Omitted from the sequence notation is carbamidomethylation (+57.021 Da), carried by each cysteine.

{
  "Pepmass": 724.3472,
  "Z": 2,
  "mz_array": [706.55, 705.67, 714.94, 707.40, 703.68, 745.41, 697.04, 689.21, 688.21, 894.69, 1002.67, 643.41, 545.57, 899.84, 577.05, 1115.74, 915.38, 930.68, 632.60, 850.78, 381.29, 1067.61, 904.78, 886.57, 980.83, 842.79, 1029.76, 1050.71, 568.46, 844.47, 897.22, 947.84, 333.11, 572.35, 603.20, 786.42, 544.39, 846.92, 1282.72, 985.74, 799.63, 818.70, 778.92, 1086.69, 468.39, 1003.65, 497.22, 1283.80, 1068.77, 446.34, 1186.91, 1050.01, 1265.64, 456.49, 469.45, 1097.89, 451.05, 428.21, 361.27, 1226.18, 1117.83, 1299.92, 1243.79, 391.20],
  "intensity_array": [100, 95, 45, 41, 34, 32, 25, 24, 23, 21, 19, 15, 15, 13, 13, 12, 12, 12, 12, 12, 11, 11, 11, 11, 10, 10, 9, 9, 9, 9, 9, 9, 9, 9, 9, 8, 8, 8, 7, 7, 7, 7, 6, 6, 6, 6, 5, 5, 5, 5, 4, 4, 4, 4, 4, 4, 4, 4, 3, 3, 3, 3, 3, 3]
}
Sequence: NAFLSAVNSYSQF
Confidence: 0.99
Molecular formula: C66H94N16O21
Calculated monoisotopic mass: 1446.6779 Da
Error: +1.3 ppm
Bonds covered: 8 of 12
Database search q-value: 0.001
Measured neutral mass: 1446.680 Da
Specificity: one end was not made by the enzyme
Residues the ladder does not order: N1-F3, N8-S9, S11-Q12
Peaks accounted for:
381.29 → y3 +SQF
544.39 → y4 +Y
745.41 → y6 +NS
844.47 → y7 +V
915.38 → y8 +A
1002.67 → y9 +S
1115.74 → y10 +L
333.11 → b3 +NAF
446.34 → b4 +L
703.68 → b7 +SAV
904.78 → b9 +NS
1067.61 → b10 +Y
1282.72 → b12 +SQ
428.21 → b4-H2O
799.63 → b8-H2O
886.57 → b9-H2O
1050.71 → b10-NH3
1265.64 → b12-NH3
714.94 → prec-H2O^2
1003.65 → y9+i
1068.77 → b10+i
1283.80 → b12+i

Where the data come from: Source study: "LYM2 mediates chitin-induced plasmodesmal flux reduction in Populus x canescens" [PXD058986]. Sample: Populus tremula x Populus alba. The sample: strain: INRA 717-1B4; material: leaf; extract: chitin bead affinity pull-down, SDS-PAGE gel slice in-gel tryptic digest. The peptides come from proteins digested with trypsin. The mass spectrometer used for acquisition was LTQ Orbitrap Velos. MS2 resolution: low (0.5 m/z tolerance).